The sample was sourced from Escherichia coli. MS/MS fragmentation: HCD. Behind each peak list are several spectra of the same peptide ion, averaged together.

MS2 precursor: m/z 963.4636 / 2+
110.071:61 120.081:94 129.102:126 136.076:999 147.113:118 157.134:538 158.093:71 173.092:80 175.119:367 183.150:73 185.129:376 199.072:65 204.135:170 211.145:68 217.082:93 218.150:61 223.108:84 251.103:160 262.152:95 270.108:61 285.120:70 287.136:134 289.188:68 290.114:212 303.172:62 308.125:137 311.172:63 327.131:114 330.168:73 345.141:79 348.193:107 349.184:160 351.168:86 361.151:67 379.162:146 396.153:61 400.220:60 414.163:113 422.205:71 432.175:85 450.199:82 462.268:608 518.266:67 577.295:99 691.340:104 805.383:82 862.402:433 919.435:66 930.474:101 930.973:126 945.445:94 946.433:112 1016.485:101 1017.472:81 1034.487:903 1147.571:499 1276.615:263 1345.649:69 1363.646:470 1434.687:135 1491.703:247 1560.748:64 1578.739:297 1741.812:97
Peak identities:
mz,ion
175.119,y1
262.152,y2
349.184,y3
462.268,y4
577.295,y5
691.340,y6
805.383,y7
862.402,y8
1034.487,y10
1147.571,y11
1276.615,y12
1363.646,y13
1434.687,y14
1491.703,y15
1578.739,y16
1741.812,y17
185.129,b2
348.193,b3
158.093,y1-NH3
1016.485,y10-H2O
919.435,y18-NH3++
157.134,a2
173.092,int AT
199.072,int SE-H2O
217.082,int SE
223.108,int YS-CO
251.103,int YS
290.114,int YSG-H2O
308.125,int YSG
330.168,int SEI
345.141,int GASE
379.162,int YSGA
136.076,Imm-Y
1017.472,y10-H2O 13C
Candidate peptides:
1. AIYSGASEIATGNNDLSSR (99%)
Modified residues: none
Chemical formula: C79H128N24O32
Calculated monoisotopic mass: 1924.9126 Da
Share of listed intensity explained: 76%
Backbone bonds with an ion: 16 of 18